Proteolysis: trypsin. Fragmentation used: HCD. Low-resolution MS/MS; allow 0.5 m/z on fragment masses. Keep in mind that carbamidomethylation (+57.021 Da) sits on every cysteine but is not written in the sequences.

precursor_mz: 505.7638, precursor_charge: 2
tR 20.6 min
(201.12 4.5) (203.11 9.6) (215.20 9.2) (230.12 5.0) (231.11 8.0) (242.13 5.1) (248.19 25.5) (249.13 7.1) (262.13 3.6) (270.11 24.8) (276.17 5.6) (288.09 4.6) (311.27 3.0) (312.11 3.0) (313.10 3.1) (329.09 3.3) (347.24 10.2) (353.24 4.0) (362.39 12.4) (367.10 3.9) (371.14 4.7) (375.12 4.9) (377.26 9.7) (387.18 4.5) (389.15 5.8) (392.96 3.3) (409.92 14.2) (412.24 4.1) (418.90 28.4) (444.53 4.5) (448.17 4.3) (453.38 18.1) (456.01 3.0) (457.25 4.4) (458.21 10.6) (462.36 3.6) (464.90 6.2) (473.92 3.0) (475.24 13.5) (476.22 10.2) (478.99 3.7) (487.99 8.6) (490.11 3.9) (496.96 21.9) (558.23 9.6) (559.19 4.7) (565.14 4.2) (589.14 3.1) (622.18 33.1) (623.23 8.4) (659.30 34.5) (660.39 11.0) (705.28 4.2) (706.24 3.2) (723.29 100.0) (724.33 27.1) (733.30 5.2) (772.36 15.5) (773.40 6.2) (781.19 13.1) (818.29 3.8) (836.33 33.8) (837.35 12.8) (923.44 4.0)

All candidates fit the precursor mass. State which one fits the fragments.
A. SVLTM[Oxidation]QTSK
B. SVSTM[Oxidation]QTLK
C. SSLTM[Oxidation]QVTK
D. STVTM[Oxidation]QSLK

Final answer: C, SSLTM[Oxidation]QVTK. Matches among the b and y ions: 3 for A, 4 for B, 13 for C and 10 for D.

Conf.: 99%
Interpreted peaks: 248.19 is y2; 347.24 is y3; 475.24 is y4; 622.18 is y5; 723.29 is y6; 362.39 is y6(2+); 836.33 is y7; 418.90 is y7(2+); 923.44 is y8; 288.09 is b3; 389.15 is b4; 230.12 is y2-H2O; 231.11 is y2-NH3; 329.09 is y3-H2O; 457.25 is y4-H2O; 458.21 is y4-NH3; 705.28 is y6-H2O; 818.29 is y7-H2O; 453.38 is y8-H2O(2+); 270.11 is b3-H2O; 371.14 is b4-H2O; 496.96 is p-H2O(2+); 623.23 is y5 M+1; 724.33 is y6 M+1; 837.35 is y7 M+1